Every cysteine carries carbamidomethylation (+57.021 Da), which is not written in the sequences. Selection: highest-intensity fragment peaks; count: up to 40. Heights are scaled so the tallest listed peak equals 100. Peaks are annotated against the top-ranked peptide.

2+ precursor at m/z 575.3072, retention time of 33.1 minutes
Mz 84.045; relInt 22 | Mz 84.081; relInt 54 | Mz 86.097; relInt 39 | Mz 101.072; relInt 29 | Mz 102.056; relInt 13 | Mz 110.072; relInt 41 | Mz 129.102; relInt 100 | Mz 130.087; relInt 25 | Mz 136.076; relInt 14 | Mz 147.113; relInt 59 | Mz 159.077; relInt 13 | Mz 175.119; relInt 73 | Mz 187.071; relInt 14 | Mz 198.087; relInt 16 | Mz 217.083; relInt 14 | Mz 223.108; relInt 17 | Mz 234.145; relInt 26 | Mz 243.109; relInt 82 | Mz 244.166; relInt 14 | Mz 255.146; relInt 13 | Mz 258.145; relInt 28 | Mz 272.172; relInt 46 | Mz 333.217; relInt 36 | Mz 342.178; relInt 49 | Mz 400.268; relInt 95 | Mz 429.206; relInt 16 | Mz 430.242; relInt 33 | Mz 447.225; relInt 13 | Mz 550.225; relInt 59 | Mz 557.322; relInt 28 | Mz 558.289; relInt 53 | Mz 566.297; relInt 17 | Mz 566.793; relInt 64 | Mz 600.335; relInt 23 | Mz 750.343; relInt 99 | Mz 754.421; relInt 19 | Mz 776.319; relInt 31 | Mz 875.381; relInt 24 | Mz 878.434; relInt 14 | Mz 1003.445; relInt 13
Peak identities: immonium K-17 (84.081) | immonium L/I (86.097) | immonium Y (136.076) | y1 (175.119) | a2 (223.108) | y2-17 (255.146) | y2 (272.172) | y3 (400.268) | parent-18^2+ (566.297) | parent-17^2+ (566.793) | b6 (750.343) | b7 (878.434)
Sequence: SYRDLDKPR
Estimated confidence: probable, 90%
Error: +5.2 ppm | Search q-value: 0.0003 | Protein match: Pre-mRNA-splicing factor 38A (PRPF38A, Q8NAV1) | Residues: 216-224 | Organism: Homo sapiens | Observed mass: 1148.600 Da

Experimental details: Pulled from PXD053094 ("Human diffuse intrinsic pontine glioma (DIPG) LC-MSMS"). The sample analysed here came from Homo sapiens. Recorded for this sample: material: anti-Flag immunoprecipitate from whole-cell lysate; extract: Flag affinity pull-down, SDS-PAGE gel bands. Protein cleavage by trypsin. Instrument and fragmentation method: Q Exactive HF, HCD.